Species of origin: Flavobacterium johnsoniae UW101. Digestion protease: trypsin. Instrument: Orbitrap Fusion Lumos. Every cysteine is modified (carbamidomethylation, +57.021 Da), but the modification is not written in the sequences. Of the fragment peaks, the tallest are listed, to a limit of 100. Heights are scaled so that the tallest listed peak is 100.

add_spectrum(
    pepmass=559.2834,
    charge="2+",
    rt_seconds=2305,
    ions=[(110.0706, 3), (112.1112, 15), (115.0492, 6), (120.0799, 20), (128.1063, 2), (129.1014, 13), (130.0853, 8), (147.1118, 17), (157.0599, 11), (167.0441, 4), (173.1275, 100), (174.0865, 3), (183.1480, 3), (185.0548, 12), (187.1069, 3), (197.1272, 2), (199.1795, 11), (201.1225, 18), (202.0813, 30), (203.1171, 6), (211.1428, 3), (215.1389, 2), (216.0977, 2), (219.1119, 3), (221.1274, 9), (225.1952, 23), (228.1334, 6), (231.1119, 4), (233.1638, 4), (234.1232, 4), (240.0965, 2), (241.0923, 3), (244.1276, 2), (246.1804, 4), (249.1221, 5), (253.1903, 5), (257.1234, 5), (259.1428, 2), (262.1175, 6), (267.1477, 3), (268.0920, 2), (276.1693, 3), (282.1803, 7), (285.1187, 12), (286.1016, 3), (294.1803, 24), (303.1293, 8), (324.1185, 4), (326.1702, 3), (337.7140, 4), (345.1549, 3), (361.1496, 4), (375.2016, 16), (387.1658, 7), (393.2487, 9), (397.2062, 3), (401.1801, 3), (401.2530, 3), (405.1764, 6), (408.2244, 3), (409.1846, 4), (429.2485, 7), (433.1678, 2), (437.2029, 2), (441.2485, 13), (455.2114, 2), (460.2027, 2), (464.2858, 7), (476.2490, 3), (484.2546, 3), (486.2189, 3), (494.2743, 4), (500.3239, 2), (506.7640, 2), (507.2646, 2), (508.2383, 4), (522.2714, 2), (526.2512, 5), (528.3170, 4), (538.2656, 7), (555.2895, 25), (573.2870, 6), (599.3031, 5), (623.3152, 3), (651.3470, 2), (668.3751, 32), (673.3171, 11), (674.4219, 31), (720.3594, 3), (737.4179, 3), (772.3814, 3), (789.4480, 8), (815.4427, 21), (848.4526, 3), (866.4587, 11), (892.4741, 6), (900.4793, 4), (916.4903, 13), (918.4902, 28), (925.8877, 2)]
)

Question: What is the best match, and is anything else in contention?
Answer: {"SNTFINFFK": "firm"}

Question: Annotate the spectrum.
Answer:
120.0799	imm(F)
129.1014	y1-H2O
130.0853	y1-NH3
147.1118	y1
174.0865	a2
185.0548	b2-NH3
202.0813	b2
276.1693	y2-H2O
285.1187	b3-H2O
286.1016	b3-NH3
294.1803	y2
303.1293	b3
375.2016	int(FIN)
408.2244	y6++
409.1846	int(NFF)
433.1678	b4-NH3
441.2485	y3
476.2490	int(NTFI)
506.7640	y8-H2O++
507.2646	y8-H2O++ 13C
522.2714	int(FINF)
538.2656	y4-NH3
555.2895	y4
651.3470	y5-NH3
668.3751	y5
815.4427	y6
916.4903	y7
Another precursor seems to contribute: SIEDPLAFVK/2 at m/z 559.81, with b2 201.1225, y2 246.1804, y3 393.2487, y4 464.2858, y6 674.4219, y7 789.4480, y8 918.4902